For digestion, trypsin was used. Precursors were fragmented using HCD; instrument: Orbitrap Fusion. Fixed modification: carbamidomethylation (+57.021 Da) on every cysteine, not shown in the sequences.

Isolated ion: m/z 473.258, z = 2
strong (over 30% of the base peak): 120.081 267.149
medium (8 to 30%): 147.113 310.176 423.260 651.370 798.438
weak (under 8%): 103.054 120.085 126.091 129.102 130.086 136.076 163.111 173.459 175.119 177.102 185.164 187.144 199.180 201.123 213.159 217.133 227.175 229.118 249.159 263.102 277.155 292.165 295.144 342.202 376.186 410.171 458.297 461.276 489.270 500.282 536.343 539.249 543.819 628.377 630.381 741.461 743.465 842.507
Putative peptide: FFDLYLK - 75% / FFDLLYK - 15%
Measured neutral mass: 944.501 Da
Identified fragments (best match): 120.08 = Imm-F, 129.10 = y1-H2O, 130.09 = y1-NH3, 136.08 = Imm-Y, 147.11 = y1, 201.12 = int(DL-CO), 229.12 = int(DL), 249.16 = int(LY-CO), 263.10 = int(FD), 267.15 = a2, 277.16 = int(LY), 295.14 = b2, 376.19 = int(FDL), 410.17 = b3, 423.26 = y3, 536.34 = y4, 539.25 = int(FDLY), 651.37 = y5, 798.44 = y6